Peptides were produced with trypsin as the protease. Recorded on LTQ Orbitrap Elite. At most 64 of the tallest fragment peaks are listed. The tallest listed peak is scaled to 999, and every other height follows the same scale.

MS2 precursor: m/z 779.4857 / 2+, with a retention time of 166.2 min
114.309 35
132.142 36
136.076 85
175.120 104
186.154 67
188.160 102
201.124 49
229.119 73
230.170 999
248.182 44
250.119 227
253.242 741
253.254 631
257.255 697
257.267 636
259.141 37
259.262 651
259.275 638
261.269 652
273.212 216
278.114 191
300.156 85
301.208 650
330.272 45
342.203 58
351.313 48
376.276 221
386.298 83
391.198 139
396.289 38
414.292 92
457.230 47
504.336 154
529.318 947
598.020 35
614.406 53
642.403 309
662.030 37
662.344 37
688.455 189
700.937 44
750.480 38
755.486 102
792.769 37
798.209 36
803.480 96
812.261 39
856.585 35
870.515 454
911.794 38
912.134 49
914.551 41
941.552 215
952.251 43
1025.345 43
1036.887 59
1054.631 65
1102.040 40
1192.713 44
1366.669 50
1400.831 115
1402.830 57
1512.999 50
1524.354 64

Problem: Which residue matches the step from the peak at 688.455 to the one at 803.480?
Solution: Peak-to-peak difference 115.025; matches aspartate (D), residue mass 115.027.

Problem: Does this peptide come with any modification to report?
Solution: Yes. Present: a TMT 6/10/11-plex tag on the N-terminus and a TMT 6/10/11-plex tag on K10.

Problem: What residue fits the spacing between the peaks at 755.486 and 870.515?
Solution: Delta = 115.029; match: aspartate (D) (residue mass 115.027).

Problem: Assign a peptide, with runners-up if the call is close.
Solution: {"[TMT6plex]-AIDLLDALQK[TMT6plex]": "firm, 99%"}

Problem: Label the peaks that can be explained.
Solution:
intact tag 230.17
a(1) 273.21
int(LDA) 300.16
b(1) 301.21
int(IDL) 342.20
y(1) 376.28
a(2) 386.30
b(2) 414.29
int(DLLD) 457.23
y(2) 504.34
b(3) 529.32
a(4) 614.41
b(4) 642.40
y(4) 688.46
b(5) 755.49
y(5) 803.48
b(6) 870.52
b(7) 941.55
b(8) 1054.63

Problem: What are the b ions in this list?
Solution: b1, b2, b3, b4, b5, b6, b7 and b8.